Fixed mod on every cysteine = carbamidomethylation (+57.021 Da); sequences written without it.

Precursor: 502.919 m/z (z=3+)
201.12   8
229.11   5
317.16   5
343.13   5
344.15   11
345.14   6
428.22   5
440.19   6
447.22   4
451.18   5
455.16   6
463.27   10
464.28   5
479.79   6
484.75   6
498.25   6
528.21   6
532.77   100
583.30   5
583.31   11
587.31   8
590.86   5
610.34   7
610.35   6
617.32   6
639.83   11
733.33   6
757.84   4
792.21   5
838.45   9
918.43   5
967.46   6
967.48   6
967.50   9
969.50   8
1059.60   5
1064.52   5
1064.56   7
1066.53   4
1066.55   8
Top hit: DIDVPEDLFMGKK
Confidence in the match: near certain, 99%
Modified residues: none
Formula: C67H107N15O22S
Explained intensity: 50%
Precursor neutral mass: 1505.735 Da
Residues the ladder does not order: D1-I2, D7-L8, M10-K13
Peak annotations: 532.77: y9++ | 344.15: b3 | 639.83: y11++ | 463.27: y4 | 967.50: y8 | 838.45: y7 | 201.12: a2 | 610.34: y5 | 1064.56: y9 | 733.33: int. PEDLFM

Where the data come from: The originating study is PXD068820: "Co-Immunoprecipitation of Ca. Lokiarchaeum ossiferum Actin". The sample was sourced from Candidatus Lokiarchaeum ossiferum. The sample: material: formaldehyde-crosslinked cell lysate; treatment: anti-Lokiactin antibody pull-down; extract: immunoprecipitation, on-bead digest. Protein digestion was performed with trypsin. Tandem mass spectra were obtained on timsTOF HT.